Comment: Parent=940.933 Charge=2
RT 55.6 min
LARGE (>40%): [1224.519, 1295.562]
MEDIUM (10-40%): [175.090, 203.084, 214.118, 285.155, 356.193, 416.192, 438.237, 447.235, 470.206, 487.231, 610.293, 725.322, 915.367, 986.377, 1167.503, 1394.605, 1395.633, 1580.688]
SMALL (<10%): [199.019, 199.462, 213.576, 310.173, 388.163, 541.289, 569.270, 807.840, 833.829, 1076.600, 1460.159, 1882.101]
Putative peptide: AMVNAVAGANEQDYHYK - 0.99
Modifications: none; Explained intensity: 71%; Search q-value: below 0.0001; Protein match: Proline--tRNA ligase (proS, A0ABN3Z888); Species: Bacillus atrophaeus; Measured neutral mass: 1879.851 Da; Stretches of unproven order: A1-M2, V3-N4, A9-Q12, Y16-K17
Matched peaks:
y(2)	310.173
y(3)	447.235
y(4)	610.293
y(5)	725.322
y(9)	1167.503
y(10)	1224.519
y(11)	1295.562
b(2)	203.084
b(4)	416.192
b(5)	487.231
b(5)-NH3	470.206
b(6)-NH3	569.270
a(2)	175.090
int VN	214.118
int VNA	285.155
int NAVA	356.193

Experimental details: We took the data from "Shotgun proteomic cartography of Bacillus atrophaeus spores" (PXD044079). The sample was taken from Bacillus atrophaeus ATCC 9372. Sample details: strain: ATCC 9372; material: spores; extract: SDS-PAGE single band, trypsin digest. The protease used was trypsin. The spectra were recorded on Q Exactive HF.